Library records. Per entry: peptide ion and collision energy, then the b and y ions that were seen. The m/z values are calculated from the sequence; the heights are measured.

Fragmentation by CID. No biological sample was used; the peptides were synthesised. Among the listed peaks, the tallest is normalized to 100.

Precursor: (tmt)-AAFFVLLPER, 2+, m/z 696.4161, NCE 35
301.207:28.0 b1
314.195:1.0 y5^2+
372.244:32.0 b2
401.214:28.0 y3
514.298:22.0 y4
519.313:36.0 b3
627.382:25.0 y5
666.381:45.0 b4
726.451:23.0 y6
765.450:64.0 b5
873.519:41.0 y7
878.534:100.0 b6
991.618:87.0 b7
1020.588:42.0 y8
1091.625:50.0 y9
1217.713:21.0 b9

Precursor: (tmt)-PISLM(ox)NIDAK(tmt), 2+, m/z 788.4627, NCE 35
376.276:11.0 y1
440.307:17.0 b2
447.313:100.0 y2
527.339:14.0 b3
562.340:14.0 y3
640.423:16.0 b4
675.424:5.0 y4
901.501:6.0 b6
936.502:8.0 y6
1014.586:7.0 b7
1049.586:5.0 y7
1129.612:57.0 b8
1136.618:18.0 y8
1200.650:6.0 b9
1249.702:2.0 y9

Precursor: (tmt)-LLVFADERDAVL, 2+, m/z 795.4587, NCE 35
231.170:1.0 y2
343.254:18.0 b1
456.338:26.0 b2
518.259:2.0 y9^2+
555.407:26.0 b3
567.793:5.0 y10^2+
573.336:12.0 y5
587.345:9.0 b8^2+
624.335:5.0 y11^2+
644.859:30.0 b9^2+
680.377:25.0 b10^2+
702.378:100.0 y6
729.911:97.0 b11^2+
773.512:30.0 b5
817.405:3.0 y7
888.442:96.0 y8
1017.582:6.0 b7
1035.510:19.0 y9
1134.579:13.0 y10
1247.663:12.0 y11

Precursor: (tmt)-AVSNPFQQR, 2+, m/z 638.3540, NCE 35
301.207:37.0 b1
303.178:3.0 y2
400.276:31.0 b2
431.236:5.0 y3
487.308:19.0 b3
488.254:3.0 y8^2+
578.305:7.0 y4
601.351:100.0 b4
675.357:40.0 y5
698.403:8.0 b5
789.400:16.0 y6
845.472:37.0 b6
876.432:58.0 y7
973.530:28.0 b7
975.501:44.0 y8
1101.589:16.0 b8

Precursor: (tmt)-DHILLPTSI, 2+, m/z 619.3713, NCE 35
219.134:2.0 y2
320.182:1.0 y3
354.716:6.0 b4^2+
411.258:6.0 b5^2+
417.234:66.0 y4
459.784:4.0 b6^2+
482.256:3.0 b2
510.308:6.0 b7^2+
530.318:16.0 y5
553.824:10.0 b8^2+
595.340:7.0 b3
643.403:2.0 y6
708.424:24.0 b4
821.508:100.0 b5

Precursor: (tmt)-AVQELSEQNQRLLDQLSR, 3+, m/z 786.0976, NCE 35
301.207:3.0 b1
400.276:3.0 b2
503.294:34.0 y4
528.334:3.0 b3
618.321:4.0 y5
657.377:10.0 b4
685.879:11.0 y11^2+
731.405:4.0 y6
750.400:2.0 y12^2+
756.902:5.0 b11^2+
770.461:7.0 b5
813.444:4.0 b12^2+
844.489:4.0 y7
850.458:10.0 y14^2+
857.493:4.0 b6
869.986:5.0 b13^2+
914.979:3.0 y15^2+
927.500:100.0 b14^2+
979.008:5.0 y16^2+
986.536:6.0 b7
991.529:9.0 b15^2+
1028.543:8.0 y17^2+
1048.071:2.0 b16^2+
1091.587:8.0 b17^2+
1114.594:2.0 b8
1228.637:1.0 b9

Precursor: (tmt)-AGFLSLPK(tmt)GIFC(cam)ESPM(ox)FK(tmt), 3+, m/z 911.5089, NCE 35
376.276:20.0 y1
505.297:20.0 b3
618.381:20.0 b4
636.908:40.0 b8^2+
665.418:20.0 b9^2+
705.413:40.0 b5
721.960:40.0 b10^2+
767.432:20.0 y4
795.495:60.0 b11^2+
818.497:40.0 b6
854.464:20.0 y5
875.510:40.0 b12^2+
940.031:100.0 b13^2+
958.015:80.0 y12^2+
983.507:100.0 y6
1114.615:20.0 y15^2+
1216.660:20.0 y17^2+
1290.606:20.0 y8

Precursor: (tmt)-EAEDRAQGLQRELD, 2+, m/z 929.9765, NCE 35
359.213:12.5 b1
430.250:6.2 b2
559.292:25.0 b3
593.320:25.0 y10^2+
650.834:6.2 y11^2+
674.319:100.0 b4
742.394:18.8 b11^2+
750.874:31.2 y13^2+
806.916:37.5 b12^2+
830.437:18.8 y7
863.458:81.2 b13^2+
901.458:6.2 b6
1029.532:25.0 y9
1185.633:43.8 y10
1300.660:6.2 y11

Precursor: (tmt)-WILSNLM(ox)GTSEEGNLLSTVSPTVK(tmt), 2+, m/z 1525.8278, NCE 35
475.344:5.4 y2
529.334:16.2 b2
576.392:5.4 y3
642.418:21.6 b3
673.445:89.2 y4
729.450:13.5 b4
760.477:100.0 y5
843.493:29.7 b5
859.545:21.6 y6
956.577:43.2 b6
960.593:29.7 y7
1047.625:59.5 y8
1103.612:18.9 b7
1104.585:8.1 y19^2+
1160.709:37.8 y9
1161.607:13.5 y20^2+
1261.681:13.5 b9
1273.793:16.2 y10
1348.713:8.1 b10
1387.836:8.1 y11
1444.857:37.8 y12
1477.756:24.3 b11
1573.900:18.9 y13
1606.798:18.9 b12
1663.820:5.4 b13
1702.943:10.8 y14
1777.863:10.8 b14
1789.974:18.9 y15
1891.022:21.6 y16
1948.044:27.0 y17

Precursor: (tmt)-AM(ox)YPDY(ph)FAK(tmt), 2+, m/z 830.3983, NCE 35
301.207:20.0 b1
376.276:23.0 y1
447.313:11.0 y2
448.243:27.0 b2
525.249:6.0 y6^2+
594.381:9.0 y3
611.306:39.0 b3
680.298:1.0 y8^2+
708.359:1.0 b4
823.386:22.0 b5
837.411:39.0 y4
952.438:8.0 y5
1049.491:100.0 y6
1066.415:3.0 b6
1212.554:39.0 y7
1213.484:26.0 b7
1284.521:13.0 b8
1359.589:10.0 y8

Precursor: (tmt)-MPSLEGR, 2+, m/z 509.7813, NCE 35
175.119:6.0 y1
232.140:64.0 y2
361.183:48.0 y3
474.267:2.0 y4
545.295:7.0 b3
561.299:3.0 y5
658.352:99.0 y6
787.422:100.0 b5
844.444:11.0 b6

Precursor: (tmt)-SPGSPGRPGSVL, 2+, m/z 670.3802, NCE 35
231.170:3.0 y2
317.202:47.0 b1
318.202:8.0 y3
343.203:3.0 y7^2+
434.746:22.0 b7^2+
471.276:4.0 b3
472.277:16.0 y5
511.783:2.0 b9^2+
512.283:4.0 y11^2+
555.299:11.0 b10^2+
558.308:23.0 b4
604.833:12.0 b11^2+
628.378:1.0 y6
655.361:30.0 b5
685.399:1.0 y7
712.383:3.0 b6
782.452:19.0 y8
868.484:10.0 b7
869.484:7.0 y9
926.505:7.0 y10
1023.558:100.0 y11

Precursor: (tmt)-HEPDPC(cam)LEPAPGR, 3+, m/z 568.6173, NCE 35
249.145:7.0 y5^2+
329.193:9.0 y3
354.679:22.0 b4^2+
367.229:3.0 b1
400.230:3.0 y4
403.206:4.0 b5^2+
483.221:39.0 b6^2+
496.272:10.0 b2
497.283:99.0 y5
498.750:82.0 y9^2+
539.763:39.0 b7^2+
556.264:2.0 y10^2+
604.284:100.0 b8^2+
604.790:66.0 y11^2+
626.326:24.0 y6
652.811:3.0 b9^2+
669.311:1.0 y12^2+
688.329:4.0 b10^2+
708.351:52.0 b4
739.410:13.0 y7
899.440:1.0 y8
965.435:2.0 b6
996.493:6.0 y9
1078.519:2.0 b7
1207.562:4.0 b8
1208.573:2.0 y11

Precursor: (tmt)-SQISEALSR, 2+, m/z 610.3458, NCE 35
175.119:5.0 y1
262.151:4.0 y2
288.161:3.0 y5^2+
317.202:15.0 b1
375.235:4.0 y3
445.261:31.0 b2
446.272:100.0 y4
558.345:36.0 b3
575.315:7.0 y5
645.377:19.0 b4
662.347:29.0 y6
774.419:83.0 b5
775.431:46.0 y7
845.457:61.0 b6
903.489:19.0 y8
958.541:39.0 b7
1045.573:27.0 b8